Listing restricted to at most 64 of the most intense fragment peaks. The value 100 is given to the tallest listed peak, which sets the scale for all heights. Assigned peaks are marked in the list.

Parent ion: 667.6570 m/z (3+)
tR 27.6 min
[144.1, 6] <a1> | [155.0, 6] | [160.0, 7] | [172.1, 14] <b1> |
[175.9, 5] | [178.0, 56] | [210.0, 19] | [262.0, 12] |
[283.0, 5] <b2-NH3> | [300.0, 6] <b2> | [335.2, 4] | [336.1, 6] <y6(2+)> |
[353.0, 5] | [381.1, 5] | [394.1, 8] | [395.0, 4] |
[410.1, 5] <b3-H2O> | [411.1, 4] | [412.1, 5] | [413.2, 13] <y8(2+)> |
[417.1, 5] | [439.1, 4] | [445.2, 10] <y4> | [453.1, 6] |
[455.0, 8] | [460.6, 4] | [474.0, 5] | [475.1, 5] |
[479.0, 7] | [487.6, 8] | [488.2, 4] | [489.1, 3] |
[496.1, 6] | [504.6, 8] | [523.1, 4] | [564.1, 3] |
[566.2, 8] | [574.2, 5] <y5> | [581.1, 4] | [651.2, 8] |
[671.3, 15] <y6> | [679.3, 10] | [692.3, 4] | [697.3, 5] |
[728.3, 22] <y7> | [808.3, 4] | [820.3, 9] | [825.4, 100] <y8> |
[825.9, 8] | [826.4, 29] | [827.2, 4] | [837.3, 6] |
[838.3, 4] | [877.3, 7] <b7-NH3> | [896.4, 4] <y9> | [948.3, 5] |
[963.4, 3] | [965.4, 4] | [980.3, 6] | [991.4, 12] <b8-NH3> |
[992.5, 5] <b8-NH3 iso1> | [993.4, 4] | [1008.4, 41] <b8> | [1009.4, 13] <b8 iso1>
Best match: (carb)-QQQQSHNNPAPGPEGQLK
Estimated probability: 85%
Also possible: something unlisted (prob. 15%)
Modified residues: carbamylation on the N-terminus
Elemental formula: C82H129N29O30
Monoisotopic mass: 1999.9460 Da
Matched intensity: 45%
Cleavages seen: 9 of 17
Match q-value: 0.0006

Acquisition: Digestion of the proteins employed trypsin. MS2 fragmentation method: HCD. The fragment scans are low resolution (about ±0.5 m/z).